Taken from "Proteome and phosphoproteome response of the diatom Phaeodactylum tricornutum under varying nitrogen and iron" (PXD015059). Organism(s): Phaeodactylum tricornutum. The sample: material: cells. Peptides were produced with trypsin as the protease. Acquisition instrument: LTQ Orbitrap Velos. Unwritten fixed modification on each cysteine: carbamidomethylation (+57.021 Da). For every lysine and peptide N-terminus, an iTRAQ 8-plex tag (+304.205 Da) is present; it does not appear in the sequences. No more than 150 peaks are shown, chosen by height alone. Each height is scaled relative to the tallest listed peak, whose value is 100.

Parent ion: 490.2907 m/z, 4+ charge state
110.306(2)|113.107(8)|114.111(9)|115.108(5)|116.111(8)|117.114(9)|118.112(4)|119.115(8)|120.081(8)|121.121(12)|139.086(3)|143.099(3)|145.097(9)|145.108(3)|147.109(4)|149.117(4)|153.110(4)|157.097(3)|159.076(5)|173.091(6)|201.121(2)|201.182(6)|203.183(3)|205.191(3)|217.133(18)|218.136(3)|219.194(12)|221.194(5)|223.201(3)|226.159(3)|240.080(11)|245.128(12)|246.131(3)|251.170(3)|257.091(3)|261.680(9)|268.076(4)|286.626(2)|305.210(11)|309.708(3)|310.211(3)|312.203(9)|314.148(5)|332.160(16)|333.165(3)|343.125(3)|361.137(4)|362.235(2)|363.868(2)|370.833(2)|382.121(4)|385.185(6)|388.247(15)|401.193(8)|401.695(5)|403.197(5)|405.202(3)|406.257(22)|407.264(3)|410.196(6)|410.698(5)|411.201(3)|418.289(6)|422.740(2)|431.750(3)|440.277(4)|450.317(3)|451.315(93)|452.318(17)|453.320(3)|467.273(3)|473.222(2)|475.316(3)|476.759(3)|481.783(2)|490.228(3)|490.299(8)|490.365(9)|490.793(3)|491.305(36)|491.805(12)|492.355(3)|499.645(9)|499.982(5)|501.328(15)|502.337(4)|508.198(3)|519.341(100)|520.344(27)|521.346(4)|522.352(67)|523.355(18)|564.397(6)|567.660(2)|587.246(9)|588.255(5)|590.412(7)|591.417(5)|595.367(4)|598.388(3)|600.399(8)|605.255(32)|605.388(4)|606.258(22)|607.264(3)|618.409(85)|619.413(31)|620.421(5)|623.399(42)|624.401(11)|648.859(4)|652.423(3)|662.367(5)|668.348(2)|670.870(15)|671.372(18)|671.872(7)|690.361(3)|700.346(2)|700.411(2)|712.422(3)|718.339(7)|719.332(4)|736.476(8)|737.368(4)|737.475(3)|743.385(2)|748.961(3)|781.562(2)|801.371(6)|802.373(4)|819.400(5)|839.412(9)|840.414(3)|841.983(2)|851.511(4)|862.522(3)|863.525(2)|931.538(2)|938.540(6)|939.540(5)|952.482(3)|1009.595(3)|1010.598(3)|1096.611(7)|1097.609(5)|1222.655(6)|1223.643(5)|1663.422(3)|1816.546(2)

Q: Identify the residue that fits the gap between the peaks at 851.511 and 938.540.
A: They sit 87.029 apart, and that matches serine (S) (residue mass 87.032).

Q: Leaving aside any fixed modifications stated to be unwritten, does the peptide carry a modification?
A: No modifications to list.

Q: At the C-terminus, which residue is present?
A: K = lysine.

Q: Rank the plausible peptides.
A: TLVPFSASDITAK (secure, 99%)

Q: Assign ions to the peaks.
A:
113.11: reporter ion
114.11: reporter ion
115.11: reporter ion
116.11: reporter ion
117.11: reporter ion
118.11: reporter ion
119.12: reporter ion
121.12: reporter ion
145.10: internal TA-CO
159.08: internal SA
173.09: internal TA
217.13: internal PF-CO
218.14: internal PF-CO 13C
226.16: y1(2+)
245.13: internal PF
246.13: internal PF 13C
261.68: y2(2+)
305.21: tag ion
310.21: internal LVP
312.20: y3(2+)
314.15: internal PFS-H2O
332.16: internal PFS
333.17: internal PFS 13C
403.20: internal PFSA
406.26: b1
407.26: b1 13C
451.32: y1
452.32: y1 13C
453.32: y1 13C2
490.23: internal PFSAS
501.33: b2-H2O
519.34: b2
520.34: b2 13C
521.35: b2 13C2
522.35: y2
523.36: y2 13C
590.41: a3
591.42: a3 13C
600.40: b3-H2O
605.26: internal PFSASD
605.39: y3-H2O
606.26: internal PFSASD 13C
607.26: internal PFSASD 13C2
618.41: b3
619.41: b3 13C
620.42: b3 13C2
623.40: y3
624.40: y3 13C
670.87: y10(2+)
671.37: y10(2+) 13C
671.87: y10(2+) 13C2
736.48: y4
737.48: y4 13C
851.51: y5
862.52: b5
863.53: b5 13C
938.54: y6
939.54: y6 13C
1096.61: y8
1097.61: y8 13C
1222.66: b9

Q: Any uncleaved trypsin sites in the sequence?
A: There are none.

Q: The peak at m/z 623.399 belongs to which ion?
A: The peak at m/z 623.399 is assigned to y3, which represents the last 3 residues (TAK), charge 1+.

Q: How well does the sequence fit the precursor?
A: m/z (calc) = 490.2909; error = -0.4 ppm.

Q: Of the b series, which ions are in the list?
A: b1, b2, b3, b5 and b9.